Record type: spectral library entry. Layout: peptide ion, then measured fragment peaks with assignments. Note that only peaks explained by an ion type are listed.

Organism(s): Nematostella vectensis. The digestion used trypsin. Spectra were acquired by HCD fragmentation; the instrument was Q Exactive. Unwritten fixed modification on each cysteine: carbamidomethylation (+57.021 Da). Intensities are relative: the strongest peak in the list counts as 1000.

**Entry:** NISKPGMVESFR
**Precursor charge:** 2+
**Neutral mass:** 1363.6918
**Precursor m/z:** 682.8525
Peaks
1137.570, Intensität 187 <y10>
1050.541, Intensität 61 <y9>
922.443, Intensität 1000 <y8>
825.392, Intensität 71 <y7>
674.336, Intensität 99 <prec-NH3^2>
637.325, Intensität 34 <y5>
569.289, Intensität 82 <y10^2>
525.775, Intensität 76 <y9^2>
461.727, Intensität 116 <y8^2>
409.218, Intensität 51 <y3>
315.166, Intensität 113 <b3>
228.134, Intensität 331 <b2>
216.134, Intensität 561 <internal SK>
211.107, Intensität 32 <b2-NH3>
200.139, Intensität 494 <a2>
198.124, Intensität 63 <internal SK-H2O>
175.119, Intensität 133 <y1>
120.081, Intensität 192 <Imm-F>
Certainty: 99%

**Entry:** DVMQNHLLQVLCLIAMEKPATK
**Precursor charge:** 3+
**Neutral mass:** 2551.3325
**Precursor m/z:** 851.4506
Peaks
1451.699, Intensität 135 <b12>
1291.684, Intensität 311 <b11>
1261.665, Intensität 326 <y11>
1178.597, Intensität 484 <b10>
1101.636, Intensität 198 <y10>
1079.529, Intensität 453 <b9>
988.548, Intensität 522 <y9>
951.466, Intensität 280 <b8>
875.464, Intensität 1000 <y8>
857.450, Intensität 99 <y8-H2O>
838.386, Intensität 154 <b7>
804.430, Intensität 590 <y7>
782.904, Intensität 103 <b13^2>
726.359, Intensität 153 <b12^2>
673.390, Intensität 225 <y6>
646.344, Intensität 286 <b11^2>
589.803, Intensität 576 <b10^2>
544.348, Intensität 223 <y5>
540.269, Intensität 506 <b9^2>
494.780, Intensität 117 <y9^2>
438.236, Intensität 169 <y8^2>
416.250, Intensität 601 <y4>
387.205, Intensität 104 <internal LCL>
274.122, Intensität 205 <internal LC>
215.102, Intensität 123 <b2>
187.108, Intensität 168 <a2>
Certainty: 99%

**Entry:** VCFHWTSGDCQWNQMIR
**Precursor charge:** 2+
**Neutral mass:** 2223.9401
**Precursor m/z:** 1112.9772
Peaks
1681.722, Intensität 689 <y13>
1663.709, Intensität 73 <y13-H2O>
1495.641, Intensität 1000 <y12>
1394.593, Intensität 462 <y11>
1307.567, Intensität 301 <y10>
1135.515, Intensität 323 <y8>
1104.467, Intensität 323 <prec-NH3^2>
1103.964, Intensität 132 <prec-H2O^2>
1090.450, Intensität 110 <b9>
1063.443, Intensität 81 <y16^2>
983.430, Intensität 105 <y15^2>
918.387, Intensität 64 <b7>
909.892, Intensität 257 <y14^2>
900.376, Intensität 61 <b7-H2O>
847.423, Intensität 134 <y6>
831.359, Intensität 196 <b6>
730.310, Intensität 332 <b5>
702.318, Intensität 319 <a5>
661.344, Intensität 168 <y5>
547.305, Intensität 103 <y4>
544.234, Intensität 574 <b4>
516.238, Intensität 415 <a4>
471.213, Intensität 70 <internal FHW>
445.164, Intensität 91 <internal CFH>
419.243, Intensität 74 <y3>
407.174, Intensität 120 <b3>
324.146, Intensität 144 <internal HW>
296.150, Intensität 67 <internal HW-CO>
285.135, Intensität 200 <internal FH>
260.107, Intensität 203 <b2>
257.140, Intensität 232 <internal FH-CO>
175.119, Intensität 228 <y1>
Certainty: 99%

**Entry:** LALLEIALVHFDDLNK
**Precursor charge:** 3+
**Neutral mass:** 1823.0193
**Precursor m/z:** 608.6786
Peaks
1171.609, Intensität 207 <y10>
1100.571, Intensität 166 <y9>
987.487, Intensität 272 <y8>
888.420, Intensität 513 <y7>
763.913, Intensität 223 <y13^2>
751.360, Intensität 256 <y6>
707.371, Intensität 302 <y12^2>
698.365, Intensität 126 <y12-H2O^2>
642.851, Intensität 188 <y11^2>
586.309, Intensität 226 <y10^2>
540.337, Intensität 115 <b5>
444.715, Intensität 136 <y7^2>
427.254, Intensität 270 <internal ALLE>
374.238, Intensität 129 <y3>
356.218, Intensität 235 <internal LLE>
314.171, Intensität 173 <internal EIA>
298.212, Intensität 432 <b3>
261.156, Intensität 187 <y2>
243.133, Intensität 357 <internal LE>
227.175, Intensität 240 <internal LL>
215.139, Intensität 284 <internal LE-CO>
199.180, Intensität 380 <internal LL-CO>
185.128, Intensität 1000 <b2>
157.134, Intensität 714 <a2>
147.113, Intensität 153 <y1>
130.086, Intensität 101 <y1-NH3>
129.102, Intensität 238 <y1-H2O>
Certainty: 99%